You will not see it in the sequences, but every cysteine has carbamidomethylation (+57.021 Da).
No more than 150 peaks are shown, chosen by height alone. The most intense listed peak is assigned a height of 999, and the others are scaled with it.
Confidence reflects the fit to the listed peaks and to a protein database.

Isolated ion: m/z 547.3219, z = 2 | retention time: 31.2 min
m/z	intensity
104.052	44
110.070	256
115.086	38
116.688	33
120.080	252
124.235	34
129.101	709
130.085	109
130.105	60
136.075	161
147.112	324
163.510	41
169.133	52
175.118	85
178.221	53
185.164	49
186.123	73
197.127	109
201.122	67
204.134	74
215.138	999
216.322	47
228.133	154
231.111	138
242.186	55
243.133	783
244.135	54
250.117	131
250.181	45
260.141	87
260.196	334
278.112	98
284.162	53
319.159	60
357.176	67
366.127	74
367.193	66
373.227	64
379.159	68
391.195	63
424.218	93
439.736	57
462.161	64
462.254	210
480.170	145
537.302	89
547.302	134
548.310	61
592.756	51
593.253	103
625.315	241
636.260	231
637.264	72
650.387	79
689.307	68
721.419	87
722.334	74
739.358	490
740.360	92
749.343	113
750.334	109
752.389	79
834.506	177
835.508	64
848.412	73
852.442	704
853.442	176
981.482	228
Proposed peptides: {"MKIALLGYGK": "99%"}
Mods: none
Molecular formula: C51H88N12O12S
Intensity explained: 23%
Cleavages seen: 8 of 9
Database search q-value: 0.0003
Source protein: 4-hydroxy-tetrahydrodipicolinate reductase (dapB, A5FNI0)
Ions assigned: 147.112 [y1]; 204.134 [y2]; 367.193 [y3]; 424.218 [y4]; 537.302 [y5]; 650.387 [y6]; 721.419 [y7]; 834.506 [y8]; 260.141 [b2]; 373.227 [b3]; 129.101 [y1-H2O]; 130.085 [y1-NH3]; 186.123 [y2-H2O]; 104.052 [imm M]; 136.075 [imm Y]; 130.105 [y1-H2O iso1]; 835.508 [y8 iso1]

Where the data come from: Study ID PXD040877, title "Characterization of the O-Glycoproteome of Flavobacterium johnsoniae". Organism: Flavobacterium johnsoniae UW101. Recorded for this sample: strain: UW101; material: soluble fraction; extract: SDS-PAGE gel bands, trypsin digest. Peptides were generated by digestion with trypsin. MS instrument: Orbitrap Fusion Lumos.